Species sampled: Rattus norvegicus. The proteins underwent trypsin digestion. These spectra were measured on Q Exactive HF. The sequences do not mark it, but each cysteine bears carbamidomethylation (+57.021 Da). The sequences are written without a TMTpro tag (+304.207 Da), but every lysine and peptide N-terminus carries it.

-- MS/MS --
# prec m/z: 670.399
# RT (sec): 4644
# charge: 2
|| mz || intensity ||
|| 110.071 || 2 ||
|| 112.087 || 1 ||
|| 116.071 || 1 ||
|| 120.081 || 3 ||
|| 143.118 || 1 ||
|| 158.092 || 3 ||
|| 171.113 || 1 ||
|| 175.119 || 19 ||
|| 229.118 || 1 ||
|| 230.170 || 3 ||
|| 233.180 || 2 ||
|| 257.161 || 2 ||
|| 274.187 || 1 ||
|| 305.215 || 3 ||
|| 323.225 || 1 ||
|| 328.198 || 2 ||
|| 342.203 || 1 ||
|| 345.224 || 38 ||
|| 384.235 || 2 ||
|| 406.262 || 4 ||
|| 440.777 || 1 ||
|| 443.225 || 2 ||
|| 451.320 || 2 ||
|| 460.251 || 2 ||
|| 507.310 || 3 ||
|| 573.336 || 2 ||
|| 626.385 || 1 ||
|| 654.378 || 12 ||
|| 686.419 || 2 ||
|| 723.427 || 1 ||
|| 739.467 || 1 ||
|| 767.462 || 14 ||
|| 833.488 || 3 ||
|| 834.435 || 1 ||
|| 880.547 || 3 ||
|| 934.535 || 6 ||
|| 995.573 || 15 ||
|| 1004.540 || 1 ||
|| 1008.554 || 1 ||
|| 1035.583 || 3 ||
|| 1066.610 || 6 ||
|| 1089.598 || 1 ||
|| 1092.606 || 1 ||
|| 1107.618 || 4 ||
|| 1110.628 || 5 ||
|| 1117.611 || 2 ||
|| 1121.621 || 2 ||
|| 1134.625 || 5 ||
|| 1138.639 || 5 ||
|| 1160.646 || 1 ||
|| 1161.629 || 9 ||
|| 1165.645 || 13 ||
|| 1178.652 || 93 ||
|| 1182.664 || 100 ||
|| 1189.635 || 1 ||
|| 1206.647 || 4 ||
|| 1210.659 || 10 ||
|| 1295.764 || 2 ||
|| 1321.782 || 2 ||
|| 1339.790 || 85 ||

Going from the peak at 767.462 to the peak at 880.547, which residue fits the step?
Delta = 113.085; match: leucine or isoleucine (L/I) (residue mass 113.084).

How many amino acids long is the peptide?
9 residues.

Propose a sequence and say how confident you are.
TTFLLDAVR
Confidence in the match: 99%
Close rivals: none in contention

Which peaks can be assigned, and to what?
{"p": 1339.790, "y3": 345.224, "y1": 175.119, "b6": 995.573, "b4": 767.462, "b3": 654.378, "y8": 934.535, "b7": 1066.610, "b1": 406.262, "F immonium": 120.081, "b5": 880.547, "y7": 833.488, "y1-17": 158.092, "b2": 507.310, "intact tag": 305.215, "y4": 460.251, "y2-17": 257.161, "y6": 686.419, "y4-17": 443.225, "y3-17": 328.198, "y5": 573.336, "y2": 274.187, "a4": 739.467, "a3": 626.385, "internal LLD": 342.203, "R-17 immonium": 112.087}

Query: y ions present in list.
y1, y2, y3, y4, y5, y6, y7 and y8.